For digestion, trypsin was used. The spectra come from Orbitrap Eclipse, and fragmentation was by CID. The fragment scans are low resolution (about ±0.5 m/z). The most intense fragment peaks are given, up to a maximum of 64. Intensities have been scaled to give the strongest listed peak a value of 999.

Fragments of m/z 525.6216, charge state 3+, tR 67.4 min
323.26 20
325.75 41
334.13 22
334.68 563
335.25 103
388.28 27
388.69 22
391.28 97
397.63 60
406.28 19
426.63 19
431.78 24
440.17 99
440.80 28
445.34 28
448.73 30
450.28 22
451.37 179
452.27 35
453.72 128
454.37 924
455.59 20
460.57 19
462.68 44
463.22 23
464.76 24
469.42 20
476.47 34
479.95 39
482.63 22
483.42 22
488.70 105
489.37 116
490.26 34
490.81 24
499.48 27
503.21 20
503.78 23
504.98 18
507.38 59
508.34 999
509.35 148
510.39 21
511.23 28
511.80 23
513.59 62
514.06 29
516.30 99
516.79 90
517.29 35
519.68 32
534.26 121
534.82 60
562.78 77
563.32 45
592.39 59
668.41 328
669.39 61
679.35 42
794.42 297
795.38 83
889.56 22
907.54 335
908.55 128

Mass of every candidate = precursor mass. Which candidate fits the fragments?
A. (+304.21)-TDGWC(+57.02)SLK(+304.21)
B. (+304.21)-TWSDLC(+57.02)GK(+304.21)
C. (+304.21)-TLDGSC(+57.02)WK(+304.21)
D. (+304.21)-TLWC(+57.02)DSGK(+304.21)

Which one? B, (+304.21)-TWSDLC(+57.02)GK(+304.21).

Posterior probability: 99%
Ion assignments: 334.68 (y3++); 391.28 (y4++); 406.28 (b1); 448.73 (y5++); 451.37 (y1); 452.27 (y1 iso1); 454.37 (b5++); 508.34 (y2); 509.35 (y2 iso1); 534.26 (b6++); 562.78 (b7++); 592.39 (b2); 668.41 (y3); 669.39 (y3 iso1); 679.35 (b3); 794.42 (b4); 795.38 (b4 iso1); 907.54 (b5); 908.55 (b5 iso1)